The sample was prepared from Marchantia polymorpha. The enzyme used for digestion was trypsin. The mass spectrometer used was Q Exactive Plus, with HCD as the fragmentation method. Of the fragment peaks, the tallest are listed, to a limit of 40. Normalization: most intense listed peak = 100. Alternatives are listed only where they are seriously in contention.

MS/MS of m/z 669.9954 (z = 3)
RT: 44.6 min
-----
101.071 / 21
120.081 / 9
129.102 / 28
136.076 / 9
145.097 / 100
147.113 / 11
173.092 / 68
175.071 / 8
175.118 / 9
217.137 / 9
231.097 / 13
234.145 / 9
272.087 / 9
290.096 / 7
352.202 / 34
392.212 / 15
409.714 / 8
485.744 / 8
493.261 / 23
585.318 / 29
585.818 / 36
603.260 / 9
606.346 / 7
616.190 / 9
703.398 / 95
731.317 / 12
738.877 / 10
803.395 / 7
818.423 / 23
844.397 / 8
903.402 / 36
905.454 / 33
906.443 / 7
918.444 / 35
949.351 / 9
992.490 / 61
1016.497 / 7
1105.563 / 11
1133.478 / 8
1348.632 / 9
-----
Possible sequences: {"TATEEKDQISSDPLTSASK": "99%"}
PTMs: none
Chemical formula: C82H138N22O36
Theoretical neutral mass: 2006.9644 Da
Error: -0.0 ppm
Source protein: PWWP domain-containing protein (AXG93_3309s1480, A0A176W5S8)
Location: 580-598
Observed mass: 2006.964 Da
Stretches of unproven order: T1-A2, T3-E4, K6-Q8, S16-A17
Annotation: 147.113 y1, 234.145 y2, 392.212 y4, 493.261 y5, 606.346 y6, 703.398 y7, 352.202 y7++, 818.423 y8, 409.714 y8++, 905.454 y9, 992.490 y10, 1105.563 y11, 738.877 y14++, 803.395 y15++, 918.444 y17++, 173.092 b2, 903.402 b8, 1016.497 b9, 129.102 y1-H2O, 145.097 a2, 175.071 int SS, 231.097 int TE, 272.087 int SSD-H2O, 290.096 int SSD, 101.071 imm. Q